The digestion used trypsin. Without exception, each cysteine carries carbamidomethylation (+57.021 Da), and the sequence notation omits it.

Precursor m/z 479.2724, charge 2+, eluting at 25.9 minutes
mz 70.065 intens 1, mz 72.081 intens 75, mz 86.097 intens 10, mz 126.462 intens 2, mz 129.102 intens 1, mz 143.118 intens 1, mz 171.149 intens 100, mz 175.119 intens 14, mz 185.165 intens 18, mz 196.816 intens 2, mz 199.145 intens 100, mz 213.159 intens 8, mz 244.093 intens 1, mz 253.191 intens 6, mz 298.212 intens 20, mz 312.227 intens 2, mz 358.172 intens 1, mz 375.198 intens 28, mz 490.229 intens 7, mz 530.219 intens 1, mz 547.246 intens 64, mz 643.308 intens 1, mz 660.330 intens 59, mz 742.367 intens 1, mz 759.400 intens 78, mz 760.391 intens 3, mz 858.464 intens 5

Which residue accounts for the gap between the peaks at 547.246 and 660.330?
The two peaks differ by 113.084; this matches leucine or isoleucine (L/I), residue mass 113.084.

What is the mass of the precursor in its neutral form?
Computed: 956.530 Da. Method: (m/z − 1.00728) × 2.

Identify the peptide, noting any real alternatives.
VVVLGDAER (confidence 99%)

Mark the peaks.
imm(V) 72.081, imm(L/I) 86.097, a2 171.149, y1 175.119, internal-VL-28 185.165, b2 199.145, internal-VL 213.159, internal-GDA 244.093, b3 298.212, internal-VVL 312.227, y3-17 358.172, y3 375.198, y4 490.229, y5-17 530.219, y5 547.246, y6-17 643.308, y6 660.330, y7-17 742.367, y7 759.400, y8 858.464

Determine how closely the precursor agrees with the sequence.
Theoretical m/z 479.2718; mass error +1.2 ppm.

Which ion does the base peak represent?
For m/z 171.149, the assignment is a2: the first 2 residues (VV), charge 1+, minus CO.

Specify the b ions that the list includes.
b2 and b3.